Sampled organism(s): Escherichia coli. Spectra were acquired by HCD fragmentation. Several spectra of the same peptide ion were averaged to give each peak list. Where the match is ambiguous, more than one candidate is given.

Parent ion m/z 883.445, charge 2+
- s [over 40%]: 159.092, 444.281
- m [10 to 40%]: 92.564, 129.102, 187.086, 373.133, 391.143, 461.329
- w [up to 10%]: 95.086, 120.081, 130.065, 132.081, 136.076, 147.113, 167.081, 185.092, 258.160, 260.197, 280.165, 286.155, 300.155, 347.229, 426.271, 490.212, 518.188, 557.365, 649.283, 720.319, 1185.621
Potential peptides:
1) CTWVASDFDALIPSLK - fairly high
Modified residues: none
Chemical formula: C81H124N18O24S
Monoisotopic mass: 1764.8757 Da
Intensity explained: 78%
Bonds covered: 7 of 15
Protein: Lysine/arginine/ornithine-binding periplasmic protein (argT, P09551)
Location: 67-82
Order not fixed by the main ion series: C1-W3, A5-L11
Ions assigned:
147.11 y1
260.20 y2
347.23 y3
444.28 y4
557.37 y5
391.14 b3
490.21 b4
129.10 y1-H2O
426.27 y4-H2O
373.13 b3-H2O
167.08 internal PS-H2O
185.09 internal PS
258.16 internal WV-CO
286.16 internal WV
300.16 internal DAL
120.08 imm(F)
159.09 imm(W)